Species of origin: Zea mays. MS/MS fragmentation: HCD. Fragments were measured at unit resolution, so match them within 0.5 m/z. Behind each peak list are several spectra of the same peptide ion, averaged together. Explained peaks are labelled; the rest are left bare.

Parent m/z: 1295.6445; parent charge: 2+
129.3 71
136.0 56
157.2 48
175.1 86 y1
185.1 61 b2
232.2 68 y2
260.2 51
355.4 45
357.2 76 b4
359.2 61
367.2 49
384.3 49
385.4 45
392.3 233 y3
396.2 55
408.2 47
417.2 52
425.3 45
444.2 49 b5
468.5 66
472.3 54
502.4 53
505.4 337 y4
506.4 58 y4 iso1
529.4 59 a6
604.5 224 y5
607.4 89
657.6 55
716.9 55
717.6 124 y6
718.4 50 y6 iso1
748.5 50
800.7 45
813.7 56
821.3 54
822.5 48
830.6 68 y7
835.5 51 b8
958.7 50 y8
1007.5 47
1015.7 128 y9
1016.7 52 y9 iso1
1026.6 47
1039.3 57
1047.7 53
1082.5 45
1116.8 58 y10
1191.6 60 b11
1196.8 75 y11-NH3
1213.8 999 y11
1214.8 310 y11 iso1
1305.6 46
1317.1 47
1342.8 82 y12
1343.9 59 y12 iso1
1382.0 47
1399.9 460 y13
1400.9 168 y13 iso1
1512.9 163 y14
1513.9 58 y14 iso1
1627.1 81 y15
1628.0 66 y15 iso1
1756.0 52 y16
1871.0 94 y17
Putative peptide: ALGDSLYDENLGEPTGQILVIC[Carbamidomethyl]GR (near certain, 99%)
PTMs: carbamidomethylation on C22; Residues the ladder does not order: A1-L2, G3-D4, L6-Y7